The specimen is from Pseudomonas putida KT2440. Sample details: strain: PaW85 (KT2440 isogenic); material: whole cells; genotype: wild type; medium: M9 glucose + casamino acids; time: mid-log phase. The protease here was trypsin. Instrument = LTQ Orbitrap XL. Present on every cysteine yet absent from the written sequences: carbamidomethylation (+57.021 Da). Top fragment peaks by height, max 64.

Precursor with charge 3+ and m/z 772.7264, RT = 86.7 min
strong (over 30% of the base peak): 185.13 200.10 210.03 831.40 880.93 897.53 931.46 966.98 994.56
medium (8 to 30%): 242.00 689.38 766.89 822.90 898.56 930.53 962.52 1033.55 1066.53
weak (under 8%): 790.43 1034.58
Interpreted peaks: 689.38 (y6), 790.43 (y7), 962.52 (y9), 1033.55 (y10), 766.89 (y16 2+), 831.40 (y17 2+), 880.93 (y18 2+), 931.46 (y19 2+), 966.98 (y20 2+), 1066.53 (y22 2+), 185.13 (b2), 200.10 (internal-AQ)
Proposed peptides: {"ALAQATVENGADAAAATTPTKSEK": "probable, 90%"}
Molecular formula: C96H162N28O38
Theoretical neutral mass: 2315.1605 Da
Error: -1.3 ppm
Matched intensity: 67%
Backbone bonds with an ion: 10 of 23
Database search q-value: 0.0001
Protein match: protein-N(pi)-phosphohistidine--D-fructose phosphotransferase (fruA, Q88PQ3)
Location: 213-236
Organism: Pseudomonas putida
Neutral mass: 2315.157 Da